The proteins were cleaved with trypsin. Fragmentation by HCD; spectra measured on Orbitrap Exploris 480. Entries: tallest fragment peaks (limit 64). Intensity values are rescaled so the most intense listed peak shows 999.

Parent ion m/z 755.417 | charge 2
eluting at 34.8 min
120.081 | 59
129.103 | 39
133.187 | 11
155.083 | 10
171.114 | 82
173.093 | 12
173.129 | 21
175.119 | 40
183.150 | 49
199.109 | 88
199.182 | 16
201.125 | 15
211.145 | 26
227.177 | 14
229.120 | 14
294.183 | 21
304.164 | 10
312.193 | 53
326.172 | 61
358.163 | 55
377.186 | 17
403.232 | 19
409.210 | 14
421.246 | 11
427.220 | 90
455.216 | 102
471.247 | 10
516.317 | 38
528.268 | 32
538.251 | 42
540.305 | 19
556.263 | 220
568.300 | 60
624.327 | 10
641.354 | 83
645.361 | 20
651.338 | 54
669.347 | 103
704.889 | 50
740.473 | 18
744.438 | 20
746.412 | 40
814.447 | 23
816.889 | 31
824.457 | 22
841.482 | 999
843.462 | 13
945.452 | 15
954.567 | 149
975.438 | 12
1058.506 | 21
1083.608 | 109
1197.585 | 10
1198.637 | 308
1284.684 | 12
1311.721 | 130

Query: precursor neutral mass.
A neutral mass of 1508.819 Da follows from (m/z − 1.00728) × 2.

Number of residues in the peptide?
It contains 13 residues.

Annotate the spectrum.
mz,ion
175.12,y1 +R
304.16,y2 +E
403.23,y3 +V
516.32,y4 +I
645.36,y5 +E
841.48,y7 +PV
421.25,y7^2+
954.57,y8 +I
1083.61,y9 +E
1198.64,y10 +D
1311.72,y11 +I
704.89,y12^2+ +P
199.11,b2 +TP
312.19,b3 +I
427.22,b4 +D
556.26,b5 +E
669.35,b6 +I
824.46,y7-NH3
294.18,b3-H2O
409.21,b4-H2O
538.25,b5-H2O
651.34,b6-H2O
171.11,a2
528.27,a5
641.35,a6
746.41,parent-H2O^2+
183.15,internal PI-CO
201.13,internal ID-CO
211.15,internal PI
229.12,internal ID
326.17,internal PID
358.16,internal IDE
455.22,internal PIDE
471.25,internal IDEI
568.30,internal PIDEI

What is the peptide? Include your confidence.
- TPIDEIPVEIVER	confident, 99%

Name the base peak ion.
mz=841.482; ion=y7; description=the last 7 residues (PVEIVER), charge 1+

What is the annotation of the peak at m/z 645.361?
m/z 645.361 represents y5, namely the last 5 residues (EIVER), charge 1+.

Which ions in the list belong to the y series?
y1, y2, y3, y4, y5, y7, y8, y9, y10, y11 and y12.